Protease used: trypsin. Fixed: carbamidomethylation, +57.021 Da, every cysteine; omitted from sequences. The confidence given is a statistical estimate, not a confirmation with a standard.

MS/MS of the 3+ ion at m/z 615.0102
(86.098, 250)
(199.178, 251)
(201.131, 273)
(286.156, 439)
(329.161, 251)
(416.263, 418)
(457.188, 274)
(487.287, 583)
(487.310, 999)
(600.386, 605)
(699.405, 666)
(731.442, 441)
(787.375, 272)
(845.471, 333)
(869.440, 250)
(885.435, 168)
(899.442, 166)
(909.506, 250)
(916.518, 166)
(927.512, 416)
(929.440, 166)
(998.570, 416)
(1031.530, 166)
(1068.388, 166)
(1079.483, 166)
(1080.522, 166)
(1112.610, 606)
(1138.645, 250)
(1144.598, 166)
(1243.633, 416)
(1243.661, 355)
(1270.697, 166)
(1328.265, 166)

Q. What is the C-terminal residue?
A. Arginine, i.e. R.

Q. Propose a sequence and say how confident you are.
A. KLTQEVIDANMLAIQR (0.99)

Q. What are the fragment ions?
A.
86.098: L/I immonium
286.156: y2-NH3
416.263: y3
600.386: y5
699.405: b6
845.471: y7
909.506: b8-H2O
916.518: y8
927.512: b8
998.570: b9
1031.530: y9
1112.610: b10
1144.598: y10
1243.633: b11
1243.661: y11

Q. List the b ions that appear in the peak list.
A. b6, b8, b9, b10 and b11.